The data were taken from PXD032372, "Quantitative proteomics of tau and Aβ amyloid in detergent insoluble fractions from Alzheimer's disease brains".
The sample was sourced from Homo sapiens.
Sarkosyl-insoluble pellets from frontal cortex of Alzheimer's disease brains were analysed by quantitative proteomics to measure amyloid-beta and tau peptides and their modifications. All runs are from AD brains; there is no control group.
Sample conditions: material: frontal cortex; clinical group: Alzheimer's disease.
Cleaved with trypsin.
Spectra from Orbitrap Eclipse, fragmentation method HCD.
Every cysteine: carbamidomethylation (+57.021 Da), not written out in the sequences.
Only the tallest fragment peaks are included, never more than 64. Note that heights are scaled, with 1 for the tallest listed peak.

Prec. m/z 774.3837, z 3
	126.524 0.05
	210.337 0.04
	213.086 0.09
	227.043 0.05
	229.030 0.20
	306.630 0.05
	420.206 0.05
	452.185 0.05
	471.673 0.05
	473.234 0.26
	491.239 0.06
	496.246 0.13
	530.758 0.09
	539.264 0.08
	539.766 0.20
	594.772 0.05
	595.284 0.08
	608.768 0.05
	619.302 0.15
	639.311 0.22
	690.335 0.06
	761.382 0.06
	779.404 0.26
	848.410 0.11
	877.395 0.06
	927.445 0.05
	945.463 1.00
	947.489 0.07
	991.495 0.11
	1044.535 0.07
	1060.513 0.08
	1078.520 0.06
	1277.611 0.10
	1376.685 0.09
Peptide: LTIHAENPDSQAVPSAAGAASGEK (fairly high, 90%)
Modified residues: none
Molecular formula: C97H157N29O37
Calculated mass: 2320.1295 Da
Intensity explained: 81%
Bond coverage: 11 of 23
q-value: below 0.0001
Organism: Homo sapiens
Residues whose order the peaks leave open: L1-N7, P8-D9, Q11-A12, G18-A19, S21-K24
Matched peaks:
m/z 213.086: internal-PD
m/z 420.206: y(4)
m/z 473.234: y(11)^2
m/z 491.239: y(5)
m/z 496.246: b(9)^2
m/z 530.758: b(10)-H2O^2
m/z 539.766: b(10)^2
m/z 595.284: b(11)-NH3^2
m/z 619.302: y(7)
m/z 639.311: b(12)^2
m/z 690.335: y(8)
m/z 761.382: y(9)
m/z 779.404: b(7)
m/z 848.410: y(10)
m/z 927.445: y(11)-H2O
m/z 945.463: y(11)
m/z 991.495: b(9)
m/z 1044.535: y(12)
m/z 1060.513: b(10)-H2O
m/z 1078.520: b(10)
m/z 1277.611: b(12)
m/z 1376.685: b(13)